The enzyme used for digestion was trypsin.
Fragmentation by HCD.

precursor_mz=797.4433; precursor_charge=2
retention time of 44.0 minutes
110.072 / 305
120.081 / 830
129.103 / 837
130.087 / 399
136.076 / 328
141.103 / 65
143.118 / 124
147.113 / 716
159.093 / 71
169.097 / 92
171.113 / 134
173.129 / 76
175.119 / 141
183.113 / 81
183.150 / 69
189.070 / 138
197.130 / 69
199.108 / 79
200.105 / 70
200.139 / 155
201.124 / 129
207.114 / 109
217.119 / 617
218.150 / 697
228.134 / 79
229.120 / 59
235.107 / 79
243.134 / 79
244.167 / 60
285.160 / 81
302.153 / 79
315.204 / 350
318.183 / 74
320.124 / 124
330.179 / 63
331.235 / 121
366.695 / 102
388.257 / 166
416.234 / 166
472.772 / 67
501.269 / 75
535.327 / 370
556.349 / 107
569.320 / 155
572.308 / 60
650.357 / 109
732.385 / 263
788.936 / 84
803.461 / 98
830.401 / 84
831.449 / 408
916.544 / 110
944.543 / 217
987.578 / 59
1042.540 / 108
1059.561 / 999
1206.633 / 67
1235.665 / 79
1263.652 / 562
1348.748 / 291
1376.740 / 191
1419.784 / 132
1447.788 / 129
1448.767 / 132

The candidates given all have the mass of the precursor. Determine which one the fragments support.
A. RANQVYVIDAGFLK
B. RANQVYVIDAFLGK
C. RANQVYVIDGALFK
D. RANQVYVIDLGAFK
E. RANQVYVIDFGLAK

E: RANQVYVIDFGLAK. Totals of matched b and y ions: 11 for A, 11 for B, 11 for C, 11 for D and 17 for E.

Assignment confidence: 99%
Assigned peaks: 120.081 is imm F, 129.103 is y1-18, 130.087 is y1-17, 136.076 is imm Y, 143.118 is internal GL-28, 147.113 is y1, 171.113 is internal GL, 200.139 is y2-18, 201.124 is y2-17, 218.150 is y2, 228.134 is internal QV, 229.120 is internal ID, 318.183 is internal FGL, 320.124 is internal DFG, 331.235 is y3, 388.257 is y4, 416.234 is b7^2+, 472.772 is b8^2+, 535.327 is y5, 569.320 is b5, 650.357 is y6, 732.385 is b6, 788.936 is parent-17^2+, 803.461 is a7, 831.449 is b7, 916.544 is a8, 944.543 is b8, 1042.540 is b9-17, 1059.561 is b9, 1206.633 is b10, 1235.665 is y11-17, 1263.652 is b11, 1348.748 is y12-18, 1376.740 is b12, 1419.784 is y13-18, 1447.788 is b13